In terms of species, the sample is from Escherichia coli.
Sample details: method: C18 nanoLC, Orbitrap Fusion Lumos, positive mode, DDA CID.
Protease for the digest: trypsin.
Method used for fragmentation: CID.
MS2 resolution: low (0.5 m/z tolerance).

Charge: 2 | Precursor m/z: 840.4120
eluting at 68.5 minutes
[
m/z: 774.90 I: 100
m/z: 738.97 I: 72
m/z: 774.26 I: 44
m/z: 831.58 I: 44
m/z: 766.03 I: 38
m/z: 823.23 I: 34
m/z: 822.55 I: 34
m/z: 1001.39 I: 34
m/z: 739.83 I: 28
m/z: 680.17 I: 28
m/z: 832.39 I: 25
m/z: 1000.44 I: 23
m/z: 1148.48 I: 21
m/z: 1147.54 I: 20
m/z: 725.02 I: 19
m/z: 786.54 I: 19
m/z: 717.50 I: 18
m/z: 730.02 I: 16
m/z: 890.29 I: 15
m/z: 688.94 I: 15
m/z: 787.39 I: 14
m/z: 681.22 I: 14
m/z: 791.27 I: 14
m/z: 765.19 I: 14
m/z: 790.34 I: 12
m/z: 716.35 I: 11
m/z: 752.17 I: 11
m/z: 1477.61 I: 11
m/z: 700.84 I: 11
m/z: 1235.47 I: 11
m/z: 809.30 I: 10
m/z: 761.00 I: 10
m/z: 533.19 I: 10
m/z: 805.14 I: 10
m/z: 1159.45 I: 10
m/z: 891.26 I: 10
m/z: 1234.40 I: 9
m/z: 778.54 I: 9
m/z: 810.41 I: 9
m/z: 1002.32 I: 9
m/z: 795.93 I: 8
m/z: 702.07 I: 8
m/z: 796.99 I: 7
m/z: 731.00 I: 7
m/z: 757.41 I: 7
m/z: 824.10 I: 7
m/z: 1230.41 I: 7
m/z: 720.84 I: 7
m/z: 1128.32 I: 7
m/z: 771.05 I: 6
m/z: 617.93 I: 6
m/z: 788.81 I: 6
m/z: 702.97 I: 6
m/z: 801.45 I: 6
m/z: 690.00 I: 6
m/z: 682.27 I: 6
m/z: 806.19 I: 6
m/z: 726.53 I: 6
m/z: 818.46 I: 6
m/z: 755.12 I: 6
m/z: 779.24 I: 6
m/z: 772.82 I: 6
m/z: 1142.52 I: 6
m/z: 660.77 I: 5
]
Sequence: VFAYATHPIFSGNAAN, 0.99
Mods: none
Monoisotopic mass: 1678.8104 Da
Mass error: -0.5 ppm
Matched intensity: 32%
Bonds covered: 7 of 15
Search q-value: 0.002
Protein match: Ribose-phosphate pyrophosphokinase (prs, P0A719)
Position in protein: 244-259
Order not fixed by the main ion series: A3-H7, P8-I9, S11-A14
Interpreted peaks: [(533.19, "y6"), (680.17, "y7"), (681.22, "y7 iso1"), (717.50, "y14(2+)"), (738.97, "b14(2+)"), (774.26, "b15(2+)"), (790.34, "b7"), (791.27, "y15(2+)"), (831.58, "prec-H2O(2+)"), (890.29, "y9"), (891.26, "y9 iso1"), (1000.44, "b9"), (1147.54, "b10")]